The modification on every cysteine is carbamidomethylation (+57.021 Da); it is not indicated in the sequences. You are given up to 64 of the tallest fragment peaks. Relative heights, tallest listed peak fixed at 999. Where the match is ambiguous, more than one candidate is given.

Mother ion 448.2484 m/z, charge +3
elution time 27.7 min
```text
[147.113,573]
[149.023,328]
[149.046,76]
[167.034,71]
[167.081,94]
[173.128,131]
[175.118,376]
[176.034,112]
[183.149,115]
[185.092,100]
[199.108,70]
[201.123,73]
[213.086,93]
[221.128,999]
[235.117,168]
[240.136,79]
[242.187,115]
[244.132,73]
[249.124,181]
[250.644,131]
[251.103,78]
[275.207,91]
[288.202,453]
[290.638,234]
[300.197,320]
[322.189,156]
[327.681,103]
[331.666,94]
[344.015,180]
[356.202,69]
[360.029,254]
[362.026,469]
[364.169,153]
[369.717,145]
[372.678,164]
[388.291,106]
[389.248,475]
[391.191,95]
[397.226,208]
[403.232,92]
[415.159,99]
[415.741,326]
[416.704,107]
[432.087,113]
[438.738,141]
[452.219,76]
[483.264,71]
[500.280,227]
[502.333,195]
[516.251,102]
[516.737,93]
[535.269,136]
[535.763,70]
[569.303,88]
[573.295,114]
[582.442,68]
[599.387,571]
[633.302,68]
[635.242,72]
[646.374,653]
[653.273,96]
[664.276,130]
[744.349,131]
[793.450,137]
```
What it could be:
  KKDEQDPLLTR, probability 0.90
Molecular formula: C57H99N17O20 | Theoretical neutral mass: 1341.7252 Da | Mass error: -1.4 ppm | Matched intensity: 20% | Protein: Pre-mRNA-splicing factor CWC22 homolog (Cwc22, A0A8C2MGD7) | Residues: 117-127 | Measured neutral mass: 1341.723 Da
Identified fragments:
```text
[147.113,573] = unassigned
[149.023,328] = unassigned
[149.046,76] = unassigned
[167.034,71] = unassigned
[167.081,94] = unassigned
[173.128,131] = unassigned
[175.118,376] = y1
[176.034,112] = unassigned
[183.149,115] = unassigned
[185.092,100] = unassigned
[199.108,70] = unassigned
[201.123,73] = unassigned
[213.086,93] = unassigned
[221.128,999] = unassigned
[235.117,168] = unassigned
[240.136,79] = unassigned
[242.187,115] = unassigned
[244.132,73] = unassigned
[249.124,181] = unassigned
[250.644,131] = unassigned
[251.103,78] = unassigned
[275.207,91] = unassigned
[288.202,453] = unassigned
[290.638,234] = unassigned
[300.197,320] = y5(2+)
[322.189,156] = unassigned
[327.681,103] = unassigned
[331.666,94] = unassigned
[344.015,180] = unassigned
[356.202,69] = unassigned
[360.029,254] = unassigned
[362.026,469] = unassigned
[364.169,153] = b6-17(2+)
[369.717,145] = unassigned
[372.678,164] = b6(2+)
[388.291,106] = unassigned
[389.248,475] = y3
[391.191,95] = unassigned
[397.226,208] = unassigned
[403.232,92] = unassigned
[415.159,99] = unassigned
[415.741,326] = unassigned
[416.704,107] = unassigned
[432.087,113] = unassigned
[438.738,141] = unassigned
[452.219,76] = unassigned
[483.264,71] = unassigned
[500.280,227] = unassigned
[502.333,195] = y4
[516.251,102] = unassigned
[516.737,93] = unassigned
[535.269,136] = unassigned
[535.763,70] = unassigned
[569.303,88] = unassigned
[573.295,114] = unassigned
[582.442,68] = unassigned
[599.387,571] = y5
[633.302,68] = unassigned
[635.242,72] = unassigned
[646.374,653] = unassigned
[653.273,96] = unassigned
[664.276,130] = unassigned
[744.349,131] = b6
[793.450,137] = unassigned
```

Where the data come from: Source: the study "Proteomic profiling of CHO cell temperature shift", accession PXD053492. The origin of the sample is Cricetulus griseus. Experimental condition: strain: CHO-K1 (monoclonal antibody producing); material: cells; medium: SFM-II; treatment: temperature shift to 31 °C. Peptides were generated by digestion with trypsin. The peptide ions were fragmented by HCD; the mass spectrometer was Orbitrap Eclipse.